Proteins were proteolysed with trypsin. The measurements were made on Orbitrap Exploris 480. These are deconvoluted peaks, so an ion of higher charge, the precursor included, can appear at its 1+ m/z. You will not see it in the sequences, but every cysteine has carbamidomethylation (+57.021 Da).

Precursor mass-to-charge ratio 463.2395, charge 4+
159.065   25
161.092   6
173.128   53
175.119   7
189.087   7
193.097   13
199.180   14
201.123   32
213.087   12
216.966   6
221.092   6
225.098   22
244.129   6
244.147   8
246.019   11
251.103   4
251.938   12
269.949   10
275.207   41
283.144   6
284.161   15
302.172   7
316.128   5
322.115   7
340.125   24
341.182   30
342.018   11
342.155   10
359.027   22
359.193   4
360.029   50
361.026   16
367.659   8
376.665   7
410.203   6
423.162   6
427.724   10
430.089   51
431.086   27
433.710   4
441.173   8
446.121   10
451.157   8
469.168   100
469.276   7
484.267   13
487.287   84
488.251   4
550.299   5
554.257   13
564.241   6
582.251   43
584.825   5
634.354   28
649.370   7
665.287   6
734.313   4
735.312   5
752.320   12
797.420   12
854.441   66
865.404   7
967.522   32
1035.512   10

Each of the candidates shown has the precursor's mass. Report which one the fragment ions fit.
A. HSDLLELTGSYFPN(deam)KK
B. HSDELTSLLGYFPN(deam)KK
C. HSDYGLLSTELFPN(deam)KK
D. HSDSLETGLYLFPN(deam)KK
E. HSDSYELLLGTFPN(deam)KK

Best fit: B
Matches among the b and y ions: 7 for A, 14 for B, 6 for C, 6 for D and 6 for E.

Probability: 98%
Peak assignments: {"469.168": "b4", "487.287": "y4", "854.441": "y7", "173.128": "internal SL-CO", "582.251": "b5", "275.207": "y2", "201.123": "internal SL", "967.522": "y8", "341.182": "internal PN(deam)K", "634.354": "y5", "340.125": "b3", "225.098": "b2", "284.161": "internal LTS-H2O", "484.267": "y8++", "193.097": "internal GY-CO", "554.257": "a5", "797.420": "y6", "213.087": "internal PN(deam)", "752.320": "b7-H2O", "1035.512": "b10-H2O", "427.724": "y7++", "342.155": "b6++", "441.173": "a4", "451.157": "b4-H2O", "244.147": "y4++", "302.172": "internal LTS", "189.087": "internal TS", "376.665": "b7-H2O++", "469.276": "y4-H2O", "322.115": "b3-H2O", "865.404": "b8-H2O", "564.241": "b5-H2O", "161.092": "internal TS-CO", "665.287": "b6-H2O", "221.092": "internal GY", "244.129": "internal N(deam)K", "488.251": "internal FPN(deam)K"}